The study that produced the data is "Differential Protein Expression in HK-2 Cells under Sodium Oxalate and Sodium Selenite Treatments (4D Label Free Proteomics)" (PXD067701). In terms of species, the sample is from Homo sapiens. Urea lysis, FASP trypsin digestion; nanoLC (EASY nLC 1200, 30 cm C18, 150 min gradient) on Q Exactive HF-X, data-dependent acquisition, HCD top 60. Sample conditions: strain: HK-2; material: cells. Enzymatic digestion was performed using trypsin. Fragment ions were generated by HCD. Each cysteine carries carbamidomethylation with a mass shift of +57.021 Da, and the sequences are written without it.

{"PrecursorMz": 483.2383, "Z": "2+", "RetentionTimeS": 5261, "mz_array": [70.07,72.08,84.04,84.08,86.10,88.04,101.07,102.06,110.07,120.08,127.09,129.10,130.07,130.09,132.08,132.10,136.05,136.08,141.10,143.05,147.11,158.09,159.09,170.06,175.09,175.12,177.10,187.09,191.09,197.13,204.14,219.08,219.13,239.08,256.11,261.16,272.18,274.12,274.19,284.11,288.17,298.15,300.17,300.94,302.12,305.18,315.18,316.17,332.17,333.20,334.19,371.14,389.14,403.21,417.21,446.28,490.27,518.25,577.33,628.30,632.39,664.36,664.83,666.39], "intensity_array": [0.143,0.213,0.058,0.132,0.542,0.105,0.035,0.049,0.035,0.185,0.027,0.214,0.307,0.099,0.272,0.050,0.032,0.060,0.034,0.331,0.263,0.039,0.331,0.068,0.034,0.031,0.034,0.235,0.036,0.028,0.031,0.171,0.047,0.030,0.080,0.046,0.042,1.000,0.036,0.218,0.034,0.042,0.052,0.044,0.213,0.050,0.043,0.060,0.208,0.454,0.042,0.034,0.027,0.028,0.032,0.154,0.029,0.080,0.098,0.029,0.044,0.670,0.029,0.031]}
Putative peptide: DWSMLWK
Est. probability: 0.98
Lower-ranked matches: none
Modifications: none; Monoisotopic mass: 964.4477 Da; Error: +14.9 ppm; Share of listed intensity explained: 63%; Backbone bonds with an ion: 5 of 6; From protein: N-acetylgalactosaminyltransferase 7 (GALNT7, Q86SF2); Observed mass: 964.462 Da; Residues whose order the peaks leave open: D1-W2
Assignments:
84.08	imm(K-NH3)
86.10	imm(L/I)
88.04	a_1
129.10	y_1-H2O
130.09	y_1-NH3
147.11	y_1
159.09	imm(W)
191.09	SM-CO internal
219.08	SM internal
272.18	LW-CO internal
274.12	a_2
284.11	b_2-H2O
300.17	LW internal
302.12	b_2
316.17	y_2-NH3
332.17	SML internal
333.20	y_2
371.14	b_3-H2O
389.14	b_3
417.21	y_6-NH3^2
446.28	y_3
518.25	WSML internal
577.33	y_4
664.36	y_5